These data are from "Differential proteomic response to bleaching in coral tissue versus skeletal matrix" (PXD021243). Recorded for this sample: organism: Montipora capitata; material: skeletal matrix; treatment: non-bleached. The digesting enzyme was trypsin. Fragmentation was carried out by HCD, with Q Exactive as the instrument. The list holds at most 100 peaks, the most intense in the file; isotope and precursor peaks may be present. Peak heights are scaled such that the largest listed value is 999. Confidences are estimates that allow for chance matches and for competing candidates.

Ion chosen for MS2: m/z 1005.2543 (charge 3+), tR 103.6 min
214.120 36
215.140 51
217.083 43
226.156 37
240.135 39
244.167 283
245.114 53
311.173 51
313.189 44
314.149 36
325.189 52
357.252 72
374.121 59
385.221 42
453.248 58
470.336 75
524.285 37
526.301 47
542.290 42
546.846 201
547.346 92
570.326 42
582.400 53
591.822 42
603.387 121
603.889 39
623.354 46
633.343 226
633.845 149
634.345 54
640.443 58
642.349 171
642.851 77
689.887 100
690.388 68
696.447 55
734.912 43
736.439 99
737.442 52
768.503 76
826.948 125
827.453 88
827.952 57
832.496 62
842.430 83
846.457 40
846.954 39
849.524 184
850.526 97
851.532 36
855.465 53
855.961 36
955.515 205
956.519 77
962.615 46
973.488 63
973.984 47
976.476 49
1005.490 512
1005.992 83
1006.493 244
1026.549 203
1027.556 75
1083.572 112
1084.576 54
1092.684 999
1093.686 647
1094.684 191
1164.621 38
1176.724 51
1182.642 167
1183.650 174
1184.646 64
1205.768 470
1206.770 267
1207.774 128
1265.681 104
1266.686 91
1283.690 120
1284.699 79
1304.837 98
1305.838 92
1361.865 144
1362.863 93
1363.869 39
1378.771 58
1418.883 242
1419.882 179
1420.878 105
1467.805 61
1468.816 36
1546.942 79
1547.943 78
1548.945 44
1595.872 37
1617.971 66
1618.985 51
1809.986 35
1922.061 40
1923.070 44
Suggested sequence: DEELNKLLAGVTIAQGGVLPNIQAVLLPK (very high)
Elemental formula: C136H233N35O41; Theoretical neutral mass: 3012.7223 Da; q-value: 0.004; Neutral mass: 3012.741 Da; Termini: one end was not made by the enzyme
Peaks accounted for:
214.12 GGV internal
215.14 TI internal
217.08 a2
226.16 y2-18
244.17 y2
313.19 IAQ internal
314.15 AQGG internal
325.19 LPN internal
357.25 y3
374.12 b3
453.25 PNIQ internal
470.34 y4
524.29 PNIQA internal
542.29 b10(2+)
546.85 y10(2+)
547.35 y10(2+) M+1
591.82 b11(2+)
603.39 y11(2+)
603.89 y11(2+) M+1
623.35 PNIQAV internal
633.34 b12-18(2+)
633.85 b12-18(2+) M+1
634.35 b12-18(2+) M+2
640.44 y6
642.35 b12(2+)
642.85 b12(2+) M+1
689.89 b13-18(2+)
690.39 b13-18(2+) M+1
768.50 y7
826.95 b16(2+)
827.45 b16(2+) M+1
827.95 b16(2+) M+2
842.43 b7
846.46 b17-18(2+)
846.95 b17-18(2+) M+1
855.47 b17(2+)
855.96 b17(2+) M+1
955.52 b8
956.52 b8 M+1
1026.55 b9
1027.56 b9 M+1
1083.57 b10
1084.58 b10 M+1
1092.68 y10
1093.69 y10 M+1
1094.68 y10 M+2
1164.62 b11-18
1182.64 b11
1183.65 b11 M+1
1184.65 b11 M+2
1205.77 y11
1206.77 y11 M+1
1207.77 y11 M+2
1265.68 b12-18
1266.69 b12-18 M+1
1283.69 b12
1284.70 b12 M+1
1304.84 y12
1305.84 y12 M+1
1361.87 y13
1362.86 y13 M+1
1363.87 y13 M+2
1378.77 b13-18
1418.88 y14
1419.88 y14 M+1
1420.88 y14 M+2
1467.81 b14
1468.82 b14 M+1
1546.94 y15
1547.94 y15 M+1
1548.95 y15 M+2
1595.87 b15
1617.97 y16
1618.99 y16 M+1
1922.06 b19
1923.07 b19 M+1